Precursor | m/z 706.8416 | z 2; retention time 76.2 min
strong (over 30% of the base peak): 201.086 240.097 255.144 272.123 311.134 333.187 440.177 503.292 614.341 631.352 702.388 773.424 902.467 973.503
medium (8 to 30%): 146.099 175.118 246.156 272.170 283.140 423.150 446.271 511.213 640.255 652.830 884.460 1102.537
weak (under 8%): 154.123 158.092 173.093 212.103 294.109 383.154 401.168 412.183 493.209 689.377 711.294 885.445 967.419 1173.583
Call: (-17.03)-QQAEAEAAQGLSAR - 99%
PTMs: cyclisation to pyroglutamate on the N-terminus
Calculated monoisotopic mass: 1411.6692 Da
Precursor error: -0.4 ppm
Explained intensity: 86%
Bond coverage: 12 of 13
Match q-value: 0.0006
Organism: Chlamydomonas reinhardtii
Measured neutral mass: 1411.669 Da
Stretches of unproven order: Q1-Q2
Fragment assignments: y1-NH3 (158.092), AE-CO internal (173.093), y1 (175.118), AE internal (201.086), a2 (212.103), b2 (240.097), y2 (246.156), AEA internal (272.123), a3 (283.140), b3-NH3 (294.109), b3 (311.134), y3 (333.187), AEAE internal (401.168), a4 (412.183), b4-NH3 (423.150), b4 (440.177), y4 (446.271), y5 (503.292), b5 (511.213), y6 (631.352), b6 (640.255), y7 (702.388), b7 (711.294), y8 (773.424), y9-H2O (884.460), y9-NH3 (885.445), y9 (902.467), y10 (973.503), y11 (1102.537), y12 (1173.583)

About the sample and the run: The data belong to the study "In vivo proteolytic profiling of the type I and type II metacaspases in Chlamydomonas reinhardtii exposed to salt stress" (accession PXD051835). Sample source (organism): Chlamydomonas reinhardtii. Proteins were subjected to digestion with trypsin. The peptide ions were fragmented by HCD; the mass spectrometer was Q Exactive HF.